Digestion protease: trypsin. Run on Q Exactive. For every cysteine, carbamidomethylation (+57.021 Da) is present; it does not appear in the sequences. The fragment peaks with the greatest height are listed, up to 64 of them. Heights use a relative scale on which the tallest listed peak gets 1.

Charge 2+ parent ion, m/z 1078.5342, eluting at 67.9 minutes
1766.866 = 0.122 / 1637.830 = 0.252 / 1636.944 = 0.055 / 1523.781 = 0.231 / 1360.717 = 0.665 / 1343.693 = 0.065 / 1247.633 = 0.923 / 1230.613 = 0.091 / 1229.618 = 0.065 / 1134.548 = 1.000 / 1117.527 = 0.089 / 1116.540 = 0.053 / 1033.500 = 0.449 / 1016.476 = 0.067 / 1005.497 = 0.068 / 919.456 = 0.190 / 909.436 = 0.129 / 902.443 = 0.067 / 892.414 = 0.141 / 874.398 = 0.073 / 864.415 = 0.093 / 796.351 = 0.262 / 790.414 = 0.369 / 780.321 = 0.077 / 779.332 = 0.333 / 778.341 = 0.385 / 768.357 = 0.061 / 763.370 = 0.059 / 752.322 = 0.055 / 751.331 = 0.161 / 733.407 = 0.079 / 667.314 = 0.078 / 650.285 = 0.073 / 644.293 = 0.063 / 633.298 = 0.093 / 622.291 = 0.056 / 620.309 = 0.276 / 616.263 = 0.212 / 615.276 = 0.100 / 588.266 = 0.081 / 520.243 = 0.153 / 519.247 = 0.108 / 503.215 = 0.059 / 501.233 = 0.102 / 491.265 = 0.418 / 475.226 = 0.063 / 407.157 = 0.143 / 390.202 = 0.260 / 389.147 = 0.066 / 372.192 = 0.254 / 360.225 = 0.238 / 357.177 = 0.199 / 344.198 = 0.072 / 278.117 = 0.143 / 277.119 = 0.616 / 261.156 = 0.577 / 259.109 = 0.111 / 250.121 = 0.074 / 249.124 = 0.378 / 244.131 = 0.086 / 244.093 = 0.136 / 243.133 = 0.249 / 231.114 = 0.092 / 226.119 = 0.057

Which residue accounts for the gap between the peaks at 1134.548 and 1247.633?
The difference is 113.085, which corresponds to leucine or isoleucine (L/I), residue mass 113.084.

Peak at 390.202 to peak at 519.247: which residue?
A gap of 129.045 fits glutamate (E), residue mass 129.043.

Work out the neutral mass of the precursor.
Neutral mass: 2155.054 Da; formula: (m/z − 1.00728) × 2.

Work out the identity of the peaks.
  261.156 y2
  360.225 y3
  491.265 y4
  620.309 y5
  790.414 y7
  919.456 y8
  1033.500 y9
  1134.548 y10
  1247.633 y11
  1360.717 y12
  1523.781 y13
  1637.830 y14
  1766.866 y15
  277.119 b2
  390.202 b3
  519.247 b4
  796.351 b6
  909.436 b7
  244.131 y2-NH3
  1016.476 y9-NH3
  1116.540 y10-H2O
  1117.527 y10-NH3
  1229.618 y11-H2O
  1230.613 y11-NH3
  1343.693 y12-NH3
  259.109 b2-H2O
  372.192 b3-H2O
  501.233 b4-H2O
  615.276 b5-H2O
  616.263 b5-NH3
  778.341 b6-H2O
  779.332 b6-NH3
  892.414 b7-NH3
  1005.497 b8-NH3
  249.124 a2
  768.357 a6
  231.114 internal-MV
  243.133 internal-LE
  244.093 internal-EN
  250.121 internal-NY-CO
  278.117 internal-NY
  357.177 internal-LEN
  389.147 internal-ENY-H2O
  407.157 internal-ENY
  520.243 internal-LENY

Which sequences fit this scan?
EFLENYLLTNEGLEMVNK
Reliability: 0.99
Other possibilities: none in contention

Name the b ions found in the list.
b2, b3, b4, b6 and b7.

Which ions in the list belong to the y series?
y2, y3, y4, y5, y7, y8, y9, y10, y11, y12, y13, y14 and y15.

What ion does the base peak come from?
m/z 1134.548 is y10: the last 10 residues (TNEGLEMVNK), charge 1+.

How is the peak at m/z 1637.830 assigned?
It is y14 at m/z 1637.830: the last 14 residues (NYLLTNEGLEMVNK), charge 1+.